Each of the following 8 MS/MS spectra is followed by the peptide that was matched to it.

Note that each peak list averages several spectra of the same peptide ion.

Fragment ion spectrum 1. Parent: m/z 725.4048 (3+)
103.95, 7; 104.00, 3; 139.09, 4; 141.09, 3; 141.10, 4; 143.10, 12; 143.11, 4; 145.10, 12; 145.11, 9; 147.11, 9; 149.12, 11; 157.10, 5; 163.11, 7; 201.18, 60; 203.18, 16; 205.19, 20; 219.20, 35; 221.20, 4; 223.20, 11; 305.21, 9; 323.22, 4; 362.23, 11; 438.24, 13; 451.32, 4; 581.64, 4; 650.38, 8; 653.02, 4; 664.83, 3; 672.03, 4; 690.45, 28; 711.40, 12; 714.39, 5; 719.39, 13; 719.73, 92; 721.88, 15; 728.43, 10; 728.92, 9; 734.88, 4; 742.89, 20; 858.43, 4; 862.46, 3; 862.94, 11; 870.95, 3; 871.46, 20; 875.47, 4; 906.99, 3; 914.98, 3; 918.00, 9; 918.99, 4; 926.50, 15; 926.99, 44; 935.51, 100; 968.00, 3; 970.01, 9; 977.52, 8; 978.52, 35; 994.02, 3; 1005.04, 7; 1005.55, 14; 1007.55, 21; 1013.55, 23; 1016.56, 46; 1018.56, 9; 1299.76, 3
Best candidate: [iTRAQ8plex]-GGGNERPQNNRPAAK[iTRAQ8plex] (prob. 90%)
Molecular formula: C76[13C]14H152N32[15N]2O28
Annotation: tag ion (305.21) | b1 (362.23) | b6^2 (438.24) | y1 (451.32) | y9^2 (650.38) | b10^2 (664.83) | y4 (690.45) | prec-NH3^3 (719.73) | y10^2 (728.43) | b11^2 (742.89) | b6-NH3 (858.43) | b14^2 (862.46) | b6 (875.47) | y14^2 (906.99) | y9 (1299.76)

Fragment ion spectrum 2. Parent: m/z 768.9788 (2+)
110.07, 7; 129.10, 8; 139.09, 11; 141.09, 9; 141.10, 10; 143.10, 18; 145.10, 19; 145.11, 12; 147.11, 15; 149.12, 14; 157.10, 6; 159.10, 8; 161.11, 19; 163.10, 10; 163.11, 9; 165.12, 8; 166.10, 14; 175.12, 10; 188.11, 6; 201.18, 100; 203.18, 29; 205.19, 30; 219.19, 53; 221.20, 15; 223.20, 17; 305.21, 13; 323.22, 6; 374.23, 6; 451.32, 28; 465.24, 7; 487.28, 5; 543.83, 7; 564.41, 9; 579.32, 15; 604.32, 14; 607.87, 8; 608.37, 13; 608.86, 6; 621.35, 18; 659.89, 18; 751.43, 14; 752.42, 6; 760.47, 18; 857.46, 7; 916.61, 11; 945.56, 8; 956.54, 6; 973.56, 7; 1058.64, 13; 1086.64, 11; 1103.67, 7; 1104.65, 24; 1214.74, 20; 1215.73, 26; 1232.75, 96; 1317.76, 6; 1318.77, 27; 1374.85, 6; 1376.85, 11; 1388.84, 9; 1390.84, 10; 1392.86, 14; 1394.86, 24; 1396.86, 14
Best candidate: [iTRAQ8plex]-C[Carbamidomethyl]RPVGVLK[iTRAQ8plex] (prob. 90%)
Molecular formula: C54[13C]14H121N19[15N]2O16S
Annotation: tag ion (305.21) | y1 (451.32) | b1 (465.24) | b6^2 (487.28) | b7^2 (543.83) | y2 (564.41) | b2-NH3 (604.32) | b2 (621.35) | prec-NH3^2 (760.47) | b5-NH3 (857.46) | y6 (916.61) | a6 (945.56) | b6-NH3 (956.54) | b6 (973.56) | a7 (1058.64) | b7 (1086.64)

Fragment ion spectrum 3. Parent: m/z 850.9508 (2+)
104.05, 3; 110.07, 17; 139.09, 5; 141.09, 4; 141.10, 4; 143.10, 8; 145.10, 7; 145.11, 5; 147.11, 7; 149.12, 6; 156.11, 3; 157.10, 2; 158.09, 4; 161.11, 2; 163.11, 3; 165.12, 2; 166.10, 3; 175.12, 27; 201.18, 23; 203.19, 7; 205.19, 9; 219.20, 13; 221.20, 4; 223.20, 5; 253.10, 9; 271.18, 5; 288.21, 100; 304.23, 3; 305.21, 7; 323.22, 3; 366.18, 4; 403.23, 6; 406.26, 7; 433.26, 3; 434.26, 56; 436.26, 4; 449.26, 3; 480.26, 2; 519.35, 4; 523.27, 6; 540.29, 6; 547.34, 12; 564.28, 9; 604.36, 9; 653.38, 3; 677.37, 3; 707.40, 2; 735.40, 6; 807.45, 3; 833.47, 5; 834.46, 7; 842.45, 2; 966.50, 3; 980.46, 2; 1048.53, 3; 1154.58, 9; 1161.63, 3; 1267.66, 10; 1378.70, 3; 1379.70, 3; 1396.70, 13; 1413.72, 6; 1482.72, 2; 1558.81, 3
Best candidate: [iTRAQ8plex]-ELGMDPTIHDIR (prob. 99%)
Molecular formula: C66[13C]7H121N20[15N]O23S
Annotation: M immonium (104.05) | H immonium (110.07) | y1-NH3 (158.09) | y1 (175.12) | int. HD (253.10) | y2-NH3 (271.18) | y2 (288.21) | tag ion (305.21) | int. IHD (366.18) | y3 (403.23) | a1 (406.26) | b1 (434.26) | int. PTIH (449.26) | a2 (519.35) | y4-NH3 (523.27) | y4 (540.29) | b2 (547.34) | int. PTIHD (564.28) | b3 (604.36) | y5 (653.38) | int. PTIHDI (677.37) | b4 (735.40) | y7-H2O (833.47) | y7-NH3 (834.46) | prec-NH3^2 (842.45) | y8 (966.50) | b7 (1048.53) | y10 (1154.58) | b8 (1161.63) | y11 (1267.66) | b10 (1413.72)

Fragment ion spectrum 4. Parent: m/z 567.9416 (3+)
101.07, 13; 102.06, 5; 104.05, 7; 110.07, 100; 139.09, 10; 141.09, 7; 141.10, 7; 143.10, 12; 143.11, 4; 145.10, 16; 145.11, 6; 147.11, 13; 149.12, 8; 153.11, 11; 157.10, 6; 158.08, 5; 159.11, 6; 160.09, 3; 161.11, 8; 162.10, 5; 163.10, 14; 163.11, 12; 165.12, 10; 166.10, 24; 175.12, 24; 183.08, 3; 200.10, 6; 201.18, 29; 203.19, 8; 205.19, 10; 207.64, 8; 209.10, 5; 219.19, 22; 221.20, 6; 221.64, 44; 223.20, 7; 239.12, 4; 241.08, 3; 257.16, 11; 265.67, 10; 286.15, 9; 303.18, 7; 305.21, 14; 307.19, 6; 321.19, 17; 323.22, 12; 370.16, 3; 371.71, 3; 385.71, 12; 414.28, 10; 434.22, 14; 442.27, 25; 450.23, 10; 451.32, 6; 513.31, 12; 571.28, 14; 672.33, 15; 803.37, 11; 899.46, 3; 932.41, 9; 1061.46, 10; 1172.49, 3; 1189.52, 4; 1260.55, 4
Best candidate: [iTRAQ8plex]-HAQEEMTHMQR (prob. 99%)
Molecular formula: C62[13C]7H112N23[15N]O22S2
Annotation: Q immonium (101.07) | E immonium (102.06) | M immonium (104.05) | H immonium (110.07) | y1 (175.12) | int. AQ (200.10) | b1^2 (221.64) | int. TH (239.12) | b2^2 (257.16) | y4^2 (286.15) | y2 (303.18) | tag ion (305.21) | b3^2 (321.19) | int. MTH (370.16) | b4^2 (385.71) | a1 (414.28) | y3 (434.22) | b1 (442.27) | b5^2 (450.23) | b2 (513.31) | y4 (571.28) | y5 (672.33) | y6 (803.37) | b5 (899.46) | y7 (932.41) | y8 (1061.46) | y9-NH3 (1172.49) | y9 (1189.52) | y10 (1260.55)

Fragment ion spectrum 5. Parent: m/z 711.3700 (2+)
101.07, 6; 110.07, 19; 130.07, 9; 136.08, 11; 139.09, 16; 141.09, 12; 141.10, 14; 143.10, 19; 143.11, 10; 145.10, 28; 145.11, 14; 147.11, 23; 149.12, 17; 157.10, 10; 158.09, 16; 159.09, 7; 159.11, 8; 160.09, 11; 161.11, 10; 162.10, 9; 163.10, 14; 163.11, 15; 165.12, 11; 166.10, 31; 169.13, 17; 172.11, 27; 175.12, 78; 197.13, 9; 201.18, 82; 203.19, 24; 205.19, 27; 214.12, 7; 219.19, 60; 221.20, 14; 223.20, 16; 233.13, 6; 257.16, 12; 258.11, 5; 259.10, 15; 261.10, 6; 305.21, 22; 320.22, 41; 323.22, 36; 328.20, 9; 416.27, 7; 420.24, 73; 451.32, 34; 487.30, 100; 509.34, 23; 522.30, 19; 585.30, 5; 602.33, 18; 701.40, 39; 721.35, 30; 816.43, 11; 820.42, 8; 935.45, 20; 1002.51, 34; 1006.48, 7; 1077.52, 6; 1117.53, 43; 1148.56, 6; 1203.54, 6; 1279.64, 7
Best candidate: [iTRAQ8plex]-DWDVN[Deamidated]AAAVR (prob. 99%)
Molecular formula: C55[13C]7H96N17[15N]O20
Annotation: y1-NH3 (158.09) | W immonium (159.09) | y1 (175.12) | int. AAA (214.12) | y2-NH3 (257.16) | int. N[Deamidated]AA (258.11) | tag ion (305.21) | y3-NH3 (328.20) | y4 (416.27) | b1 (420.24) | y5 (487.30) | y6-NH3 (585.30) | y6 (602.33) | y7 (701.40) | b3 (721.35) | y8 (816.43) | b4 (820.42) | b5 (935.45) | y9 (1002.51) | b6 (1006.48) | b7 (1077.52) | b8 (1148.56)

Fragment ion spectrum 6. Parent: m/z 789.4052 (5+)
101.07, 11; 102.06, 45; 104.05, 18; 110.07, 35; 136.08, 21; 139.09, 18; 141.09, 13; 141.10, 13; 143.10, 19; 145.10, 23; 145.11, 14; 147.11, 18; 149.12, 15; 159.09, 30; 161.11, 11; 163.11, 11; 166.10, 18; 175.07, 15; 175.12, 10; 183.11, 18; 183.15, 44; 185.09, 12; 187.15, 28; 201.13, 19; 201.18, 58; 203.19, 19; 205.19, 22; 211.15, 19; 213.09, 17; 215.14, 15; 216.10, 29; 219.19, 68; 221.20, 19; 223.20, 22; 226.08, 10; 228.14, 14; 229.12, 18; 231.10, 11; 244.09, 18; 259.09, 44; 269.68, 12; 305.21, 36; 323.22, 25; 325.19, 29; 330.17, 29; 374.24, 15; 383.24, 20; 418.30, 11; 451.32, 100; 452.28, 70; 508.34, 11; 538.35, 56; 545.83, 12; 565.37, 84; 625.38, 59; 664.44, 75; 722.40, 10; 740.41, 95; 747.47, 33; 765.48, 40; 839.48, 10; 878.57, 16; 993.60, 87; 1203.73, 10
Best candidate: [iTRAQ8plex]-FLVTIDPLNTETSNFWQNHGELNEVDSSK[iTRAQ8plex] (prob. 90%)
Molecular formula: C161[13C]14H268N44[15N]2O57
Annotation: Q immonium (101.07) | E immonium (102.06) | H immonium (110.07) | W immonium (159.09) | int. SS (175.07) | int. VT-H2O (183.11) | int. PL-CO (183.15) | int. DP-CO (185.09) | int. TI-CO (187.15) | int. VT (201.13) | int. PL (211.15) | int. DP (213.09) | int. TI (215.14) | int. NT (216.10) | int. NE-H2O (226.08) | int. LN (228.14) | int. ID (229.12) | int. TE (231.10) | int. NE (244.09) | y2^2 (269.68) | tag ion (305.21) | int. PLN (325.19) | int. TID (330.17) | y1 (451.32) | b1 (452.28) | y2 (538.35) | b2 (565.37) | y3 (625.38) | b3 (664.44) | y4-H2O (722.40) | y4 (740.41) | b4-H2O (747.47) | b4 (765.48) | y5 (839.48) | b5 (878.57) | b6 (993.60) | b8 (1203.73)

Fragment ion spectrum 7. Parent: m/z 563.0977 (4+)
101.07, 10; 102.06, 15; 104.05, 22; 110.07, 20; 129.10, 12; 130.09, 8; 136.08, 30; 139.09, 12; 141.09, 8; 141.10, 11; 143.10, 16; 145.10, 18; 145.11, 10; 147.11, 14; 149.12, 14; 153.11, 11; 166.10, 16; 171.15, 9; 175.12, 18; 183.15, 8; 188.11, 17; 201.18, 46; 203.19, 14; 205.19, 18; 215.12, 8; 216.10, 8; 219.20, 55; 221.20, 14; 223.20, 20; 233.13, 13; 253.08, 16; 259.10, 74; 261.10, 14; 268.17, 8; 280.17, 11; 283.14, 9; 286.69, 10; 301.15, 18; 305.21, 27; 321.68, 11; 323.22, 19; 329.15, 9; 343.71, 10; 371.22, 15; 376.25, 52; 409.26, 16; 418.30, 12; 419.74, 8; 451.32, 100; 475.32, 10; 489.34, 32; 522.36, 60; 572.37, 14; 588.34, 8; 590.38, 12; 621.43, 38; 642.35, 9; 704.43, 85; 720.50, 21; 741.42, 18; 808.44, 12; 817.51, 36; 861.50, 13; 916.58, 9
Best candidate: [iTRAQ8plex]-ALTNLVGN[Deamidated]GVATIVVAK[iTRAQ8plex] (prob. 99%)
Molecular formula: C87[13C]14H177N25[15N]2O29
Annotation: tag ion (305.21) | int. VGN[Deamidated]G (329.15) | b1 (376.25) | y1 (451.32) | b2 (489.34) | y2 (522.36) | b3-H2O (572.37) | b3 (590.38) | y3 (621.43) | b4 (704.43) | y4 (720.50) | b5 (817.51) | b6 (916.58)

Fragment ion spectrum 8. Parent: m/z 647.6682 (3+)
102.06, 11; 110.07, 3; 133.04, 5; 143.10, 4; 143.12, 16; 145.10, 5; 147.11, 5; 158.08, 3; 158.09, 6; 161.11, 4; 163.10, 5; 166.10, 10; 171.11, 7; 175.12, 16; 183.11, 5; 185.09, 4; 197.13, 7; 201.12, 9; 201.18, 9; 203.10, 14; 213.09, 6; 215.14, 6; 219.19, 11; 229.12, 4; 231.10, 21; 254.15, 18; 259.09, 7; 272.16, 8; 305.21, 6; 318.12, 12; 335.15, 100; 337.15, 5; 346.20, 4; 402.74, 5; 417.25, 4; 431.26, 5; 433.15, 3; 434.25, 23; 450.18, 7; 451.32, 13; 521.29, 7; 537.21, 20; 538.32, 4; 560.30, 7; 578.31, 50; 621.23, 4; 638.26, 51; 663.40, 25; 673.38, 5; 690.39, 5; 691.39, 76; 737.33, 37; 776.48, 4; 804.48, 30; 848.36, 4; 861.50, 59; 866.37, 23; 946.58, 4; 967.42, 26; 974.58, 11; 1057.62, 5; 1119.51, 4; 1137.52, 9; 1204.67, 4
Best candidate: [iTRAQ8plex]-ESGLLGLTEVTSDC[Carbamidomethyl]R (prob. 99%)
Molecular formula: C73[13C]7H137N22[15N]O30S
Annotation: E immonium (102.06) | C(cam) immonium (133.04) | int. GL-CO (143.12) | y1-NH3 (158.09) | int. GL (171.11) | y1 (175.12) | int. VT-H2O (183.11) | int. LT-H2O (197.13) | int. VT (201.12) | int. TE-CO (203.10) | int. TE-H2O (213.09) | int. LT (215.14) | int. EV (229.12) | int. TE (231.10) | int. GLT-H2O (254.15) | int. GLT (272.16) | tag ion (305.21) | y2-NH3 (318.12) | y2 (335.15) | y3-NH3 (433.15) | b1 (434.25) | y3 (450.18) | b2 (521.29) | y4 (537.21) | b3-H2O (560.30) | b3 (578.31) | y5-NH3 (621.23) | y5 (638.26) | a4 (663.40) | b4-H2O (673.38) | b4 (691.39) | y6 (737.33) | a5 (776.48) | b5 (804.48) | y7-H2O (848.36) | b6 (861.50) | y7 (866.37) | a7 (946.58) | y8 (967.42) | b7 (974.58) | b8-H2O (1057.62) | y10-H2O (1119.51) | y10 (1137.52) | b9 (1204.67)

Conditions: The sample was obtained from Escherichia coli. Fragmentation | HCD.